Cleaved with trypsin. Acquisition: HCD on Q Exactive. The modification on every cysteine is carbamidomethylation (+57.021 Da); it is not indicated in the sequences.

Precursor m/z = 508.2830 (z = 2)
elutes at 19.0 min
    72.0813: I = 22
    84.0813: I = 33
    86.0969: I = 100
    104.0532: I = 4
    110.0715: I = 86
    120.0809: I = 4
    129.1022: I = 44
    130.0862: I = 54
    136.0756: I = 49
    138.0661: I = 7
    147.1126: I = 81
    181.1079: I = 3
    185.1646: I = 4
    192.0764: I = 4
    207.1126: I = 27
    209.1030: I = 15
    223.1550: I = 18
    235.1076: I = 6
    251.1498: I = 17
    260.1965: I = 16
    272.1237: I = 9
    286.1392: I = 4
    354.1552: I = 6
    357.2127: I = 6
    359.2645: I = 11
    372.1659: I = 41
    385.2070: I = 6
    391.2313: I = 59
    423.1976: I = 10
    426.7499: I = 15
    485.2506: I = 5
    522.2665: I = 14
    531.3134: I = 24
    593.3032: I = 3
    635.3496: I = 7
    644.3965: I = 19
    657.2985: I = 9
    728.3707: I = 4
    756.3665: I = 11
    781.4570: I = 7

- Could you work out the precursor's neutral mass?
  The neutral mass is 1014.551 Da, from (m/z − 1.00728) × 2.

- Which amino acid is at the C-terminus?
  K = lysine.

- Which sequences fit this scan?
  YAHIGDVIK - very strong, 99%

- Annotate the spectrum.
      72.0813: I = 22 imm. V
    84.0813: I = 33 imm. K-NH3
    86.0969: I = 100 imm. L/I
    104.0532: I = 4 unknown
    110.0715: I = 86 imm. H
    120.0809: I = 4 unknown
    129.1022: I = 44 y_1-H2O
    130.0862: I = 54 y_1-NH3
    136.0756: I = 49 imm. Y
    138.0661: I = 7 unknown
    147.1126: I = 81 y_1
    181.1079: I = 3 int AH-CO
    185.1646: I = 4 unknown
    192.0764: I = 4 unknown
    207.1126: I = 27 a_2
    209.1030: I = 15 int AH
    223.1550: I = 18 int HI-CO
    235.1076: I = 6 b_2
    251.1498: I = 17 int HI
    260.1965: I = 16 y_2
    272.1237: I = 9 int GDV
    286.1392: I = 4 int IGD
    354.1552: I = 6 b_3-H2O
    357.2127: I = 6 unknown
    359.2645: I = 11 y_3
    372.1659: I = 41 b_3
    385.2070: I = 6 int IGDV
    391.2313: I = 59 y_7 2+
    423.1976: I = 10 int HIGD
    426.7499: I = 15 y_8 2+
    485.2506: I = 5 b_4
    522.2665: I = 14 unknown
    531.3134: I = 24 y_5
    593.3032: I = 3 unknown
    635.3496: I = 7 unknown
    644.3965: I = 19 y_6
    657.2985: I = 9 b_6
    728.3707: I = 4 a_7
    756.3665: I = 11 b_7
    781.4570: I = 7 y_7